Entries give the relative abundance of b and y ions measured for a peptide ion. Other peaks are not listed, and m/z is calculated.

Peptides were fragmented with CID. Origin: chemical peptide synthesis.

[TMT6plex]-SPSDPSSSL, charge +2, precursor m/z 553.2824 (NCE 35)
219.13/33 (y2)
306.17/11 (y3)
317.20/15 (b1)
393.20/7 (y4)
414.26/4 (b2)
490.25/81 (y5)
501.29/15 (b3)
605.28/11 (y6)
616.31/100 (b4)
713.37/4 (b5)
789.36/11 (y8)
800.40/33 (b6)
887.43/78 (b7)
974.46/7 (b8)

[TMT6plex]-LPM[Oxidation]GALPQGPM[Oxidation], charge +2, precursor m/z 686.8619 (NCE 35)
263.11/6 (y2)
320.13/9 (y3)
343.25/6 (b1)
545.24/88 (y5)
587.34/2 (b3)
644.36/1 (b4)
658.32/17 (y6)
715.40/10 (b5)
786.38/1 (y8)
828.49/100 (b6)
925.54/1 (b7)
1030.47/6 (y10)
1053.60/15 (b8)
1110.62/11 (b9)

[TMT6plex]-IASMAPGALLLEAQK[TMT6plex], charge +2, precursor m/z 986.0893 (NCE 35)
343.25/9 (b1)
376.28/7 (y1)
414.29/12 (b2)
501.32/23 (b3)
504.33/6 (y2)
575.37/17 (y3)
586.37/2 (y9++)
632.36/37 (b4)
634.89/1 (y10++)
703.40/60 (b5)
704.41/27 (y4)
800.45/1 (b6)
817.50/13 (y5)
857.48/4 (b7)
928.51/10 (b8)
930.58/12 (y6)
1041.60/10 (b9)
1043.67/10 (y7)
1114.70/5 (y8)
1154.68/10 (b10)
1171.72/6 (y9)
1267.76/10 (b11)
1268.78/100 (y10)
1339.81/24 (y11)
1396.81/9 (b12)
1467.84/3 (b13)
1470.86/6 (y12)
1557.89/9 (y13)
1595.90/3 (b14)
1628.92/12 (y14)

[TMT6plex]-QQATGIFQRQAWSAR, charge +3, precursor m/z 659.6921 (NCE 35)
246.16/5 (y2)
333.19/11 (y3)
358.23/27 (b1)
359.69/5 (y6++)
437.74/3 (y7++)
486.29/27 (b2)
501.77/8 (y8++)
519.27/32 (y4)
557.32/30 (b3)
575.30/11 (y9++)
590.30/32 (y5)
630.36/43 (b9++)
631.84/35 (y10++)
694.39/27 (b10++)
710.88/14 (y12++)
715.39/59 (b5)
718.36/49 (y6)
729.90/76 (b11++)
746.39/38 (y13++)
810.42/100 (y14++)
822.94/68 (b12++)
828.48/84 (b6)
866.46/57 (b13++)
874.46/59 (y7)
901.98/70 (b14++)
975.55/19 (b7)
1103.60/8 (b8)

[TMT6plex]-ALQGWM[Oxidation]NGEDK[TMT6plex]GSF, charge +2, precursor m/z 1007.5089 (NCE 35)
414.29/12 (b2)
542.35/25 (b3)
667.40/100 (y4)
782.42/25 (y5)
785.45/25 (b5)
852.94/12 (b11++)
924.97/25 (b13++)
932.49/12 (b6)
968.49/25 (y7)
1082.53/12 (y8)
1347.62/50 (b10)
1472.67/12 (y11)

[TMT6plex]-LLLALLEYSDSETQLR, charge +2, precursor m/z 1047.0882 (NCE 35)
343.25/28 (b1)
416.26/3 (y3)
456.34/51 (b2)
517.31/22 (y4)
569.42/67 (b3)
640.46/84 (b4)
646.35/4 (y5)
733.38/100 (y6)
753.54/93 (b5)
848.41/18 (y7)
866.63/69 (b6)
935.44/41 (y8)
995.67/71 (b7)
1098.51/68 (y9)
1158.73/31 (b8)
1227.55/86 (y10)
1245.77/15 (b9)
1340.63/87 (y11)
1360.79/55 (b10)
1447.82/5 (b11)
1453.72/63 (y12)
1524.75/68 (y13)
1576.87/10 (b12)
1637.84/40 (y14)
1677.91/4 (b13)
1750.92/27 (y15)
1805.97/4 (b14)
1919.06/6 (b15)

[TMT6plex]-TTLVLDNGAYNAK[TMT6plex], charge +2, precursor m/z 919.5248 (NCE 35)
331.22/7 (b1)
376.28/18 (y1)
432.27/15 (b2)
447.31/10 (y2)
545.35/39 (b3)
561.36/16 (y3)
644.42/57 (b4)
724.42/18 (y4)
757.50/34 (b5)
795.46/8 (y5)
852.48/33 (y6)
872.53/100 (b6)
966.52/87 (y7)
986.57/11 (b7)
1043.59/7 (b8)
1081.55/43 (y8)
1114.63/11 (b9)
1194.63/50 (y9)
1277.69/10 (b10)
1293.70/24 (y10)
1391.74/8 (b11)
1406.78/9 (y11)
1462.77/10 (b12)
1507.83/9 (y12)